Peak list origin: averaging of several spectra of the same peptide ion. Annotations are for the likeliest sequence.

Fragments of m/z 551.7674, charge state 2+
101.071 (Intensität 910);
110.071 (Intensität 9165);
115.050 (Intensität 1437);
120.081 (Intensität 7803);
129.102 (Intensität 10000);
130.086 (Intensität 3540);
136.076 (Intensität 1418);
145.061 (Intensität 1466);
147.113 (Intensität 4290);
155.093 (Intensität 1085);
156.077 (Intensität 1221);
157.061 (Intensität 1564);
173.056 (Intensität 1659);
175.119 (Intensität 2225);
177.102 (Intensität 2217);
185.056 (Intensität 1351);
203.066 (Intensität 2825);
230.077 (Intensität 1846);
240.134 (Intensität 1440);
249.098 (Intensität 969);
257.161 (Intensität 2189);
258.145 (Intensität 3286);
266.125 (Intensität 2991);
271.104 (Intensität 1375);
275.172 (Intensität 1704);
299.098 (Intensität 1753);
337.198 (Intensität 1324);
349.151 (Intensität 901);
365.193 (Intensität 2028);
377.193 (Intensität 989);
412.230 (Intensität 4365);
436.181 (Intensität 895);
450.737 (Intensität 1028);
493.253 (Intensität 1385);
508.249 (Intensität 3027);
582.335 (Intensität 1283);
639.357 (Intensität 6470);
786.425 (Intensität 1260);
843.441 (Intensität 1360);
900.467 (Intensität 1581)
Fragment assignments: y1 at 147.11; y2 at 275.17; y3 at 412.23; y5 at 582.34; y6 at 639.36; y7 at 786.43; y8 at 843.44; y9 at 900.47; y9^2+ at 450.74; y10^2+ at 508.25; b2 at 203.07; y1-H2O at 129.10; y1-NH3 at 130.09; y2-H2O at 257.16; y2-NH3 at 258.15; b2-H2O at 185.06; b4-H2O at 299.10; int(GG) at 115.05; int(N(deam)G-CO) at 145.06; int(N(deam)G) at 173.06; int(N(deam)GG) at 230.08; int(HQ) at 266.13; int(GGIH) at 365.19; imm. Q at 101.07; imm. H at 110.07; imm. F at 120.08
Top hit: SN(deam)GGFGGIHQK [99%]
PTMs: deamidation on N2
Chemical formula: C47H71N15O16
Bond coverage: 9 of 10
Protein: UDP-N-acetylmuramate--L-alanyl-gamma-D-glutamyl-meso-2,6-diaminoheptandioate ligase (mpl, P37773)
Taxon: Escherichia coli
Order not shown by the fragments: G7-I8

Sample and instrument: Sample from Escherichia coli. Fragmentation used: HCD.